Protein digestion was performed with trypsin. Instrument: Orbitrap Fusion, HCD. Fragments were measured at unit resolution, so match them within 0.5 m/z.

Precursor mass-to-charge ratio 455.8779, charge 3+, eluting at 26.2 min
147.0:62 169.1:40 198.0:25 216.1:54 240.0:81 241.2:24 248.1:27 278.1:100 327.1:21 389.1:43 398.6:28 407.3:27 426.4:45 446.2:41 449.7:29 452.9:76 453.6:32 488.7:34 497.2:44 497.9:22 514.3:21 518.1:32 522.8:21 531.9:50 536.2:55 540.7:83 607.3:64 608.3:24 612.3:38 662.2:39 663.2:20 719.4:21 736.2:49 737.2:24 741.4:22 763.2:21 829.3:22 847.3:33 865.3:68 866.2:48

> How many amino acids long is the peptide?
12 residues.

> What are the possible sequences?
- EGVSKEEAEEMK (prob. 99%)

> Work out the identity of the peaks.
y1 (147.0) | y2 (278.1) | y8^2 (497.2) | y4 (536.2) | y9^2 (540.7) | y5 (607.3) | y5 isotope (608.3) | y6 (736.2) | y6 isotope (737.2) | b7-H2O (741.4) | y7 (865.3) | y7 isotope (866.2)

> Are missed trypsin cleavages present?
n = 1; after K5.